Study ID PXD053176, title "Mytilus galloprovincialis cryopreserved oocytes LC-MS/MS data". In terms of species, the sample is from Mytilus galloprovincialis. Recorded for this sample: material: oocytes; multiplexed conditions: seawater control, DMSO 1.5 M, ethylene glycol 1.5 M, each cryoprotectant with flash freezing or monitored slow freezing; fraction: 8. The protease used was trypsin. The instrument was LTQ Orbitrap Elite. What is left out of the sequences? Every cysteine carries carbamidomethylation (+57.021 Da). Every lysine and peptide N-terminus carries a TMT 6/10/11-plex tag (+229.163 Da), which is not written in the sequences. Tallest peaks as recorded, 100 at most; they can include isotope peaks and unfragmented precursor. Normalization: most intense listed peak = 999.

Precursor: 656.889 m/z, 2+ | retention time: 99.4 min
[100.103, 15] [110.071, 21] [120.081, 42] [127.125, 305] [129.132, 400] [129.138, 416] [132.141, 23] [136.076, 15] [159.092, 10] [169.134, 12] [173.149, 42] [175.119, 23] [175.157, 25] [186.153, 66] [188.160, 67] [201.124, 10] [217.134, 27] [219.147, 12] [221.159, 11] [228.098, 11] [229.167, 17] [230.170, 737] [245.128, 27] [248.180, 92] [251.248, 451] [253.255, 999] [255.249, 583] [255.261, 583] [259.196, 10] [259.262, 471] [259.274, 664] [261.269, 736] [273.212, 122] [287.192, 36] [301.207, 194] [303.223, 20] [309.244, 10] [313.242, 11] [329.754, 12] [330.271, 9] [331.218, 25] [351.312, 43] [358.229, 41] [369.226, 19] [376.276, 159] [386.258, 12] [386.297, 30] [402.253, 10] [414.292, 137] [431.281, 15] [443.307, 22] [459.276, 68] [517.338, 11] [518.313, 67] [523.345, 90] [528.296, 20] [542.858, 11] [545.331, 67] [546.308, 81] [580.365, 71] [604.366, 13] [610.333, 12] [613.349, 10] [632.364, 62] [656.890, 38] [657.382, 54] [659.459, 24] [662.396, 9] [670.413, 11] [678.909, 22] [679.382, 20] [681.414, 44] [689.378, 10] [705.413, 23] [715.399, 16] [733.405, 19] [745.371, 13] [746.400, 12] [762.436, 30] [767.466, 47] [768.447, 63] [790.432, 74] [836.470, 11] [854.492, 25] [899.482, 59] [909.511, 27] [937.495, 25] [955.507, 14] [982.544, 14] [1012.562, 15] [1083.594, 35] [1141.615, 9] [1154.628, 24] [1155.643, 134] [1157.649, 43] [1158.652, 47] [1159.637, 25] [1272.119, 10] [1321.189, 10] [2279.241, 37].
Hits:
1) ALMSTGFK [0.99]
PTMs: only the fixed ones
Elemental formula: C54[13C]8H103N11[15N]2O15S
Bonds covered: 7 of 7
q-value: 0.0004
Source protein: Multifunctional protein CAD (MGAL_10B027327, A0A8B6FPV1)
Neutral mass: 1311.763 Da
Stretches of unproven order: none
Peak annotations: 120.081 imm(F), 127.125 tag reporter, 129.132 tag reporter, 129.138 tag reporter, 230.170 whole tag, 273.212 a1, 301.207 b1, 376.276 y1, 386.297 a2, 414.292 b2, 517.338 a3, 523.345 y2, 545.331 b3, 580.365 y3, 604.366 a4, 632.364 b4, 656.890 p 2+, 681.414 y4, 705.413 a5, 715.399 b5-H2O, 733.405 b5, 762.436 a6, 768.447 y5, 790.432 b6, 899.482 y6, 909.511 a7, 937.495 b7, 1012.562 y7